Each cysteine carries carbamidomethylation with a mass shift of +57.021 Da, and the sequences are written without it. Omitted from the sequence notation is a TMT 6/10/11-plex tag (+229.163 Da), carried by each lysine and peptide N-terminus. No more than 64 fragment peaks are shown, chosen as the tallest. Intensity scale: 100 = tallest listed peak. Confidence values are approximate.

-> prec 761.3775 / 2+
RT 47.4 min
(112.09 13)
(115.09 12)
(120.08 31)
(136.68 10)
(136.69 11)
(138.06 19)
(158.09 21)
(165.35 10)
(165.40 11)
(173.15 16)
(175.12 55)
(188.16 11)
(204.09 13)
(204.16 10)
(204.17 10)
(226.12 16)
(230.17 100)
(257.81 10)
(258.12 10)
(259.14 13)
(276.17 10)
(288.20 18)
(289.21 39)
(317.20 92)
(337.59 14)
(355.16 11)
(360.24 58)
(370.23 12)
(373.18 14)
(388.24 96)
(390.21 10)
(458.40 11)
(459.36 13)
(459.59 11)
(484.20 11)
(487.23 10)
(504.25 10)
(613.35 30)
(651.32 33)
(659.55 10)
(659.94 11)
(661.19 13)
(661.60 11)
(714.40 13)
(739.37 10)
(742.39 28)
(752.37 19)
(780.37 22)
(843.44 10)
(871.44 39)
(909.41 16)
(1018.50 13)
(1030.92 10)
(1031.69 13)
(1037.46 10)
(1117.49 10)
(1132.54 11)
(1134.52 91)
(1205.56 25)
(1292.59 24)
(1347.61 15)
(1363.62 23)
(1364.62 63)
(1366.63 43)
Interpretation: SAPQEEFNNTR, probability 99%
PTMs: only the fixed ones; Precursor mass error: -1.2 ppm; Bond coverage: 10 of 10; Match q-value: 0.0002; Neutral mass: 1520.740 Da; Order not shown by the fragments: none
What each peak is:
(112.09 13) <Imm-R-17>
(115.09 12) <?>
(120.08 31) <Imm-F>
(136.68 10) <?>
(136.69 11) <?>
(138.06 19) <?>
(158.09 21) <y1-17>
(165.35 10) <?>
(165.40 11) <?>
(173.15 16) <?>
(175.12 55) <y1>
(188.16 11) <?>
(204.09 13) <?>
(204.16 10) <?>
(204.17 10) <?>
(226.12 16) <PQ internal>
(230.17 100) <whole tag>
(257.81 10) <?>
(258.12 10) <?>
(259.14 13) <y2-17>
(276.17 10) <y2>
(288.20 18) <?>
(289.21 39) <a1>
(317.20 92) <b1>
(337.59 14) <?>
(355.16 11) <PQE internal>
(360.24 58) <a2>
(370.23 12) <b2-18>
(373.18 14) <y3-17>
(388.24 96) <b2>
(390.21 10) <y3>
(458.40 11) <?>
(459.36 13) <?>
(459.59 11) <?>
(484.20 11) <PQEE internal>
(487.23 10) <y4-17>
(504.25 10) <y4>
(613.35 30) <b4>
(651.32 33) <y5>
(659.55 10) <?>
(659.94 11) <?>
(661.19 13) <?>
(661.60 11) <?>
(714.40 13) <a5>
(739.37 10) <?>
(742.39 28) <b5>
(752.37 19) <parent-18^2>
(780.37 22) <y6>
(843.44 10) <a6>
(871.44 39) <b6>
(909.41 16) <y7>
(1018.50 13) <b7>
(1030.92 10) <?>
(1031.69 13) <?>
(1037.46 10) <y8>
(1117.49 10) <y9-17>
(1132.54 11) <b8>
(1134.52 91) <y9>
(1205.56 25) <y10>
(1292.59 24) <?>
(1347.61 15) <?>
(1363.62 23) <?>
(1364.62 63) <?>
(1366.63 43) <?>

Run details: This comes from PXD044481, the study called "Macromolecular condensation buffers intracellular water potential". Species: Mus musculus. Conditions of this sample: material: primary lung fibroblasts; tmt channels: control, hypoosmotic, hyperosmotic, low temperature, high temperature (duplicates) mixed in one run. Digest: trypsin. The measurements used Q Exactive as the mass spectrometer and HCD for fragmentation.